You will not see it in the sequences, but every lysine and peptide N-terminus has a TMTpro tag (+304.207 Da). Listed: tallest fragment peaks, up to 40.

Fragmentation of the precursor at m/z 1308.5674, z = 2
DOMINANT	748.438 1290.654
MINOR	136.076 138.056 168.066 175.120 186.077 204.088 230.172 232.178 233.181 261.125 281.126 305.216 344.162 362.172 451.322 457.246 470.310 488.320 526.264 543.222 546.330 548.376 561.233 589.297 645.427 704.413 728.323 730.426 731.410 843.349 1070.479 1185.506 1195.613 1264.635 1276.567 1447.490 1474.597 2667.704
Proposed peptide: SGM[Oxidation]SSWWSSDDNLDSDSTYR
Est. probability: 90%
Competing matches: none found
Modified residues: oxidation on M3 | Formula: C103[13C]7H159N27[15N]2O43S | Monoisotopic mass: 2615.1043 Da | Precursor error: +6.1 ppm | Share of listed intensity explained: 15% | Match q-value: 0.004 | Source protein: Disks large-associated protein 2 (Dlgap2, Q8BJ42) | Residues: 294-313 | Species: Mus musculus | Observed mass: 2615.120 Da | Stretches of unproven order: S1-W7, S8-D10, N12-L13, S15-D16, S17-Y19
Labelled peaks: 175.12 y1 +R, 526.26 y4 +STY, 728.32 y6 +SD, 843.35 y7 +D, 1070.48 y9 +NL, 1185.51 y10 +D, 1474.60 y13 +SSD, 1276.57 prec-CH4SO++, 136.08 immonium Y, 305.22 intact tag

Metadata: The sample was obtained from Mus musculus. The sample: run type: fraction series; material: hippocampus; fraction: 34. Proteolysis was carried out with trypsin. Peptides were fragmented with HCD and the spectra were recorded on Orbitrap Exploris 480.